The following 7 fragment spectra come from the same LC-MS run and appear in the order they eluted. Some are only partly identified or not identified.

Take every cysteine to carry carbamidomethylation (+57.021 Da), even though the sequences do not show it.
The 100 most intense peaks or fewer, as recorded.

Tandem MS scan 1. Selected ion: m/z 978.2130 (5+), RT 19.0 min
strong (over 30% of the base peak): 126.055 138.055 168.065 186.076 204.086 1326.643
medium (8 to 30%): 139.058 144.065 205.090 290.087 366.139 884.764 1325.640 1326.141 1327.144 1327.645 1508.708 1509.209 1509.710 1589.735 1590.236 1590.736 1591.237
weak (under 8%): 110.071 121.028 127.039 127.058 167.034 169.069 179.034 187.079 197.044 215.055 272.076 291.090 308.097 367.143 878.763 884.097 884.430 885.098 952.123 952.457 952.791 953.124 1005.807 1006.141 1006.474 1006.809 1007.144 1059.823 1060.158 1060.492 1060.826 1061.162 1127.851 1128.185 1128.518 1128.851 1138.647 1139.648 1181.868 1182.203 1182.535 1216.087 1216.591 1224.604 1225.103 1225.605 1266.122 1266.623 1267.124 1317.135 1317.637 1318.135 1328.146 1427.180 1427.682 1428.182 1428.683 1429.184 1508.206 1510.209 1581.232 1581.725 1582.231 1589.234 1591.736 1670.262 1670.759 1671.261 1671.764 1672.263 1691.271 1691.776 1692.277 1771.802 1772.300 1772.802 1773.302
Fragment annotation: no assignments
Top hit: unassigned
Observed mass: 4886.029 Da

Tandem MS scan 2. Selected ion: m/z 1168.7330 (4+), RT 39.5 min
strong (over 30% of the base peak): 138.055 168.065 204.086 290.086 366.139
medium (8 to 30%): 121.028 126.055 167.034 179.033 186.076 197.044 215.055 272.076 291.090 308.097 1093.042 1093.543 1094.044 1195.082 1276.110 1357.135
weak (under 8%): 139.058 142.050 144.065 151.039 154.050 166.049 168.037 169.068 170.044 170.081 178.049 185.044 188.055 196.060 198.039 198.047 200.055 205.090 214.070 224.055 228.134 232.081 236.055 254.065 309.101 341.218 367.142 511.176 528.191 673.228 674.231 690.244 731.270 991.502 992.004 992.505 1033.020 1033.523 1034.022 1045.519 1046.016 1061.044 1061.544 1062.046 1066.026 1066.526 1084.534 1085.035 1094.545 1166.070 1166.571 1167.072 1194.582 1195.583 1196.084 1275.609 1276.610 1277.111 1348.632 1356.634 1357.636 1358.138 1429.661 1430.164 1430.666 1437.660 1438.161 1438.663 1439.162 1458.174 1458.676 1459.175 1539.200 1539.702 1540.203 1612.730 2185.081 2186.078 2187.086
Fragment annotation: no assignments
Top hit: unassigned
Observed mass: 4670.903 Da

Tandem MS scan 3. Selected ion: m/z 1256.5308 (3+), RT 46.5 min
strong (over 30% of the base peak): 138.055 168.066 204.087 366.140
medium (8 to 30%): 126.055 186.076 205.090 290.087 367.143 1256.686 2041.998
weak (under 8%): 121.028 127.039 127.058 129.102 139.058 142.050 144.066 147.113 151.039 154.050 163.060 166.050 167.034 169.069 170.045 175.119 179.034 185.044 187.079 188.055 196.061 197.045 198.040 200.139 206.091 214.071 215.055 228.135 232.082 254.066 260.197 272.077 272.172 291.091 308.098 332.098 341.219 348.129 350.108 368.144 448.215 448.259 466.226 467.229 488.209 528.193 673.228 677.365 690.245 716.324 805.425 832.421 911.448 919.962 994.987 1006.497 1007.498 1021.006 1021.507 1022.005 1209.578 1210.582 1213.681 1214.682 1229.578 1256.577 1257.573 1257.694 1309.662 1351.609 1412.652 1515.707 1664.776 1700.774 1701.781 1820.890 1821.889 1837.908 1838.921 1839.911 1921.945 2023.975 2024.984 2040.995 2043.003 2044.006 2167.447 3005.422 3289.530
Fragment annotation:
- 204.087: oxonium HexNAc
- 138.055: oxonium HexNAc fragment
- 168.066: oxonium HexNAc-2H2O
- 366.140: oxonium HexHexNAc
- 290.087: oxonium NeuGc-H2O
- 186.076: oxonium HexNAc-H2O
- 367.143: oxonium HexHexNAc iso1
- 2041.998: Y1 iso1
- 205.090: oxonium HexNAc iso1
- 139.058: oxonium HexNAc fragment iso1
- 2040.995: Y1
- 169.069: oxonium HexNAc-2H2O iso1
- 308.098: oxonium NeuGc
- 2043.003: Y1 iso2
- 144.066: oxonium HexNAc fragment
- 528.193: oxonium Hex2HexNAc
- 1838.921: Y0 iso1
- 291.091: oxonium NeuGc-H2O iso1
- 1837.908: Y0
- 200.139: a2
- 228.135: b2
- 187.079: oxonium HexNAc-H2O iso1
- 341.219: b3
- 1839.911: Y0 iso2
- 448.259: y4
- 147.113: y1
- 2044.006: Y1 iso3
- 368.144: oxonium HexHexNAc iso2
- 206.091: oxonium HexNAc iso2
- 832.421: b7
- 129.102: y1-H2O
Top hit: NLINDYVSN(+1929.67)QTQGMIK
Match probability: 0.90
Not ruled out: nothing close
Mods: an N-glycan of composition HexNAc4Hex5NeuGc1 on N9 | Molecular formula: C151H247N27O81S | Monoisotopic mass: 3766.5759 Da | Error: -1.4 ppm | Share of listed intensity explained: 79% | Bonds covered: 5 of 15 | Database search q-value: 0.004 | Observed mass: 3766.571 Da

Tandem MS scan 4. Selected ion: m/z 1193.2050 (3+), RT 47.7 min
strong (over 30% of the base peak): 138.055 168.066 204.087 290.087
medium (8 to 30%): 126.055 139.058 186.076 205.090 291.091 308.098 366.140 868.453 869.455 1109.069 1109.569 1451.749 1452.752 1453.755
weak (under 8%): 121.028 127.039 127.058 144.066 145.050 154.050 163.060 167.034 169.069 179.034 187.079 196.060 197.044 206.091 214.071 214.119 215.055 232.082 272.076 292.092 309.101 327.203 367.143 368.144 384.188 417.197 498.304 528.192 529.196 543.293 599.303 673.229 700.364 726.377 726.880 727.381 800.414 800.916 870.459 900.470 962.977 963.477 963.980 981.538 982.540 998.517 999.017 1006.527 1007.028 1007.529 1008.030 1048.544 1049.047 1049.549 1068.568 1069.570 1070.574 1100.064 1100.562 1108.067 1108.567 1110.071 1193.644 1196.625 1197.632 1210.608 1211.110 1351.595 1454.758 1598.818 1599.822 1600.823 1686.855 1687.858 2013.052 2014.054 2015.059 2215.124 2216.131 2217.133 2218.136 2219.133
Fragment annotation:
- 204.087: oxonium HexNAc
- 138.055: oxonium HexNAc fragment
- 168.066: oxonium HexNAc-2H2O
- 290.087: oxonium NeuGc-H2O
- 366.140: oxonium HexHexNAc
- 186.076: oxonium HexNAc-H2O
- 1452.752: y14 iso1
- 868.453: y8
- 205.090: oxonium HexNAc iso1
- 1453.755: y14 iso2
- 869.455: y8 iso1
- 1109.069: Y1++ iso2
- 1451.749: y14
- 139.058: oxonium HexNAc fragment iso1
- 1109.569: Y1++ iso3
- 308.098: oxonium NeuGc
- 291.091: oxonium NeuGc-H2O iso1
- 1108.567: Y1++ iso1
- 169.069: oxonium HexNAc-2H2O iso1
- 367.143: oxonium HexHexNAc iso1
- 2217.133: Y1 iso2
- 144.066: oxonium HexNAc fragment
- 1007.529: Y0++ iso2
- 870.459: y8 iso2
- 528.192: oxonium Hex2HexNAc
- 1007.028: Y0++ iso1
- 1454.758: y14 iso3
- 2218.136: Y1 iso3
- 2216.131: Y1 iso1
- 1068.568: y10
- 187.079: oxonium HexNAc-H2O iso1
- 327.203: b3
- 1069.570: y10 iso1
- 1599.822: y15 iso1
- 726.880: y14++ iso1
- 1008.030: Y0++ iso3
- 206.091: oxonium HexNAc iso2
- 1108.067: Y1++
- 1600.823: y15 iso2
- 368.144: oxonium HexHexNAc iso2
- 543.293: b5-H2O
- 498.304: y4
- 292.092: oxonium NeuGc-H2O iso2
- 1197.632: y11 iso1
- 727.381: y14++ iso2
- 1006.527: Y0++
- 981.538: y9
- 214.119: b2
- 309.101: oxonium NeuGc iso1
- 982.540: y9 iso1
- 1070.574: y10 iso2
- 529.196: oxonium Hex2HexNAc iso1
- 384.188: PSAQ internal
- 2215.124: Y1
- 1598.818: y15
- 1196.625: y11
- 726.377: y14++
- 700.364: y6
Top hit: VN(+1564.54)LSFPSAQSLPASDTHLK at M+1
Match probability: 0.90
Not ruled out: nothing close
Mods: an N-glycan of composition HexNAc3Hex4NeuGc1 on N2 | Molecular formula: C148H238N28O73 | Monoisotopic mass: 3575.5772 Da | Share of listed intensity explained: 84% | Bonds covered: 10 of 18 | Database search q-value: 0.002 | Observed mass: 3576.593 Da (M+1 peak)

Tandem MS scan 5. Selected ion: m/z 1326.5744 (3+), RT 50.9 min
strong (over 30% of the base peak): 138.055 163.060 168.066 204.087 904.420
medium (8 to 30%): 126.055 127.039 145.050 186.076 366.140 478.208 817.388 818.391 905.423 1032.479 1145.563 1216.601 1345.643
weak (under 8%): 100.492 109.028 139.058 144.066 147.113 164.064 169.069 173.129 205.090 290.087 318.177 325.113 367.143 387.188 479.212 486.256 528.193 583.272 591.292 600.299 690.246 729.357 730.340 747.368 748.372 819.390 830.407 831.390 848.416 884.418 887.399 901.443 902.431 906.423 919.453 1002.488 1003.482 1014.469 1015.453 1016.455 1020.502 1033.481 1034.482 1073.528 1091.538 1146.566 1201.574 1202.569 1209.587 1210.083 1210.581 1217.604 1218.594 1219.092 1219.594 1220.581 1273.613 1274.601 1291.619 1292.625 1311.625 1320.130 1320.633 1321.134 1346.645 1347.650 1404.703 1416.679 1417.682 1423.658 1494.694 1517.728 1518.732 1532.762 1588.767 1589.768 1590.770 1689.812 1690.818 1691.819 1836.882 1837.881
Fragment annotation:
- 204.087: oxonium HexNAc
- 138.055: oxonium HexNAc fragment
- 168.066: oxonium HexNAc-2H2O
- 904.420: y8
- 817.388: y7
- 366.140: oxonium HexHexNAc
- 186.076: oxonium HexNAc-H2O
- 1032.479: y9
- 905.423: y8 iso1
- 1145.563: y10
- 818.391: y7 iso1
- 1216.601: y11
- 478.208: y4
- 1345.643: y12
- 1517.728: y14
- 1033.481: y9 iso1
- 1320.633: Y1++ iso1
- 1416.679: y13
- 205.090: oxonium HexNAc iso1
- 1015.453: y9-NH3
- 318.177: y3
- 1146.566: y10 iso1
- 1689.812: y16
- 1219.092: Y0++ iso1
- 1218.594: Y0++
- 1588.767: y15
- 591.292: y5
- 1518.732: y14 iso1
- 747.368: b7
- 1217.604: y11 iso1
- 1589.768: y15 iso1
- 1346.645: y12 iso1
- 528.193: oxonium Hex2HexNAc
- 1320.130: Y1++
- 1690.818: y16 iso1
- 1417.682: y13 iso1
- 1321.134: Y1++ iso2
- 387.188: b4
- 144.066: oxonium HexNAc fragment
- 1220.581: b12
- 139.058: oxonium HexNAc fragment iso1
- 1219.594: Y0++ iso2
- 367.143: oxonium HexHexNAc iso1
- 730.340: b7-NH3
- 486.256: b5
- 906.423: y8 iso2
- 1291.619: b13
- 1016.455: y9-NH3 iso1
- 902.431: b9-NH3
- 1014.469: y9-H2O
- 901.443: b9-H2O
- 919.453: b9
- 169.069: oxonium HexNAc-2H2O iso1
- 848.416: b8
- 1020.502: b10
- 819.390: y7 iso2
- 831.390: b8-NH3
- 583.272: b6-NH3
- 600.299: b6
- 748.372: b7 iso1
- 1532.762: b15
- 1836.882: y17
- 1073.528: b11-H2O
- 147.113: y1
- 1091.538: b11
- 1691.819: y16 iso2
- 1404.703: b14
- 1002.488: b10-H2O
- 173.129: a2
- 830.407: b8-H2O
- 1202.569: b12-H2O
- 1292.625: b13 iso1
- 1034.482: y9 iso2
- 1003.482: b10-H2O iso1
- 729.357: b7-H2O
- 1590.770: y15 iso2
- 1347.650: y12 iso2
- 479.212: y4 iso1
- 1273.613: b13-H2O
- 1837.881: y17 iso1
- 1274.601: b13-NH3
- 887.399: y8-NH3
Top hit: SLGEVN(+1540.53)FTATAEALQSPELCGNK at M+1
Match probability: 0.90
Not ruled out: nothing close
Mods: an N-glycan of composition HexNAc2Hex7 on N6 | Molecular formula: C161H262N30O83S | Monoisotopic mass: 3975.6924 Da | Share of listed intensity explained: 82% | Bonds covered: 17 of 22 | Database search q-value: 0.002 | Observed mass: 3976.701 Da (M+1 peak)

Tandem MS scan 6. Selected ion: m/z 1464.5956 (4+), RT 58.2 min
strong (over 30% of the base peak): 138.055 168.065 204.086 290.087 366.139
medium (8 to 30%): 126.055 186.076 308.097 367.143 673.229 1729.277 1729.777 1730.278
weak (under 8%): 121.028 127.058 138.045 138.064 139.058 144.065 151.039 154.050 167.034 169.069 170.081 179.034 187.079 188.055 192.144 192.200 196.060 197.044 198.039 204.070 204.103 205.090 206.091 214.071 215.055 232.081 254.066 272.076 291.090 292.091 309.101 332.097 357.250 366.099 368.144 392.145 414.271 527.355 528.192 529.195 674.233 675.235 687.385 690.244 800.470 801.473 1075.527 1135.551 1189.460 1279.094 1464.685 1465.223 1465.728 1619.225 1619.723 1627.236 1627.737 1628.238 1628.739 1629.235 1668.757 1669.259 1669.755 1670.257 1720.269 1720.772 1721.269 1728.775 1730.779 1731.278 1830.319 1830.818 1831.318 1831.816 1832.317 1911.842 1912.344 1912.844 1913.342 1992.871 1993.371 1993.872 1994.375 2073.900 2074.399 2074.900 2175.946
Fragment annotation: no assignments
Top hit: no confident match
Observed mass: 5854.353 Da

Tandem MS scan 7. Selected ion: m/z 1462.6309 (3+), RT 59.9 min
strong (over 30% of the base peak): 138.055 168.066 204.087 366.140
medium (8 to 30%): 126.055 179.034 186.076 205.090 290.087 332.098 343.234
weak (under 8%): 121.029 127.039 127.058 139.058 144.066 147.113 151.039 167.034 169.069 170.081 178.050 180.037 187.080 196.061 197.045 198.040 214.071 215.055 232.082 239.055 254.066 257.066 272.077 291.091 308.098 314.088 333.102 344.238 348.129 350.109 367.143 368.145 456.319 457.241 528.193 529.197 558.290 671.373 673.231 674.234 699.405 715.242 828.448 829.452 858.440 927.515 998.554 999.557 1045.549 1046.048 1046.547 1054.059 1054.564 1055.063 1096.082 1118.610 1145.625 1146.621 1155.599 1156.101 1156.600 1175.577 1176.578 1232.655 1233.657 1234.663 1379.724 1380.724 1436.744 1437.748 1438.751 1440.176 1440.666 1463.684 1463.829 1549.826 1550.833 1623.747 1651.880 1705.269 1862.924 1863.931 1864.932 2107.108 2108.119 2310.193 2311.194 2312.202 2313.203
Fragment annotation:
- 204.087: oxonium HexNAc
- 138.055: oxonium HexNAc fragment
- 366.140: oxonium HexHexNAc
- 168.066: oxonium HexNAc-2H2O
- 290.087: oxonium NeuGc-H2O
- 186.076: oxonium HexNAc-H2O
- 343.234: y3
- 205.090: oxonium HexNAc iso1
- 367.143: oxonium HexHexNAc iso1
- 308.098: oxonium NeuGc
- 1436.744: y13
- 139.058: oxonium HexNAc fragment iso1
- 2311.194: Y1 iso1
- 528.193: oxonium Hex2HexNAc
- 144.066: oxonium HexNAc fragment
- 169.069: oxonium HexNAc-2H2O iso1
- 1437.748: y13 iso1
- 291.091: oxonium NeuGc-H2O iso1
- 1232.655: y11
- 2310.193: Y1
- 828.448: y7
- 2312.202: Y1 iso2
- 1156.101: Y1++ iso1
- 1233.657: y11 iso1
- 1550.833: y14 iso1
- 998.554: y9
- 187.080: oxonium HexNAc-H2O iso1
- 1438.751: y13 iso2
- 456.319: y4
- 1549.826: y14
- 927.515: y8
- 1379.724: y12
- 1156.600: Y1++ iso2
- 1145.625: y10
- 368.145: oxonium HexHexNAc iso2
- 829.452: y7 iso1
- 999.557: y9 iso1
- 344.238: y3 iso1
- 147.113: y1
- 1155.599: Y1++
- 1380.724: y12 iso1
- 2107.108: Y0
- 699.405: y6
- 1146.621: y10 iso1
- 457.241: NQTL internal
- 529.197: oxonium Hex2HexNAc iso1
- 1234.663: y11 iso2
- 2108.119: Y0 iso1
- 2313.203: Y1 iso3
Top hit: LTN(+2277.79)QTLGFSFAVEQDIPVK at M+1
Match probability: 0.90
Not ruled out: nothing close
Mods: an N-glycan of composition HexNAc5Hex4NeuGc2 on N3 | Molecular formula: C182H290N30O93 | Monoisotopic mass: 4383.8885 Da | Share of listed intensity explained: 78% | Bonds covered: 12 of 18 | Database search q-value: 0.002 | Observed mass: 4384.871 Da (M+1 peak)

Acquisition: The sample material stems from Mus musculus. Recorded for this sample: material: blood plasma. Proteins were digested with trypsin. The method of fragmentation was HCD.